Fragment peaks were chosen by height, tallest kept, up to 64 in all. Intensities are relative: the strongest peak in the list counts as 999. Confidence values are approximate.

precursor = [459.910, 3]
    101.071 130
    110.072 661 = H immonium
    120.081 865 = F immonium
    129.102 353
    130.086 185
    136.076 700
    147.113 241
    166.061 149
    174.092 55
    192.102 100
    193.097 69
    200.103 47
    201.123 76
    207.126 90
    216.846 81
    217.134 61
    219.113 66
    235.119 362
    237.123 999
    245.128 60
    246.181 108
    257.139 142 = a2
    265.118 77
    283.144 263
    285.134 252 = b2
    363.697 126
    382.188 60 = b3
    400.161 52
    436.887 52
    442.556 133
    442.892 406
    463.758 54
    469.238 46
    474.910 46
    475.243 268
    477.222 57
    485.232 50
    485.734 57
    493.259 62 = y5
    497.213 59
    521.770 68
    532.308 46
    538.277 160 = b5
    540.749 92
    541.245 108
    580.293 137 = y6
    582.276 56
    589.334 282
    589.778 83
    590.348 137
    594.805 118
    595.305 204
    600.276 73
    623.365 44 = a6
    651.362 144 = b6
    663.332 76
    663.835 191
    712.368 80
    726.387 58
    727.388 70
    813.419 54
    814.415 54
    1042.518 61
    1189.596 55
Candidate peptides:
- HFPVGLFSGSKTT, almost certain, 99%
Modifications: none
Bond coverage: 6 of 12
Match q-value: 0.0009
Precursor neutral mass: 1376.708 Da
Residues the ladder does not order: H1-F2, V4-G5, G9-T13

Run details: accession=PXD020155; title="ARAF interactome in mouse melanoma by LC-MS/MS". Taxon: Mus musculus. Sample details: strain: NRAS-mutated mouse melanoma cells; material: cultured melanoma cells; medium: HAM F-12 with 10% fetal bovine serum; extract: anti-ARAF immunoprecipitation, on-bead tryptic digest. Protease for the digest: trypsin. MS/MS on Q Exactive HF-X, fragmentation by HCD.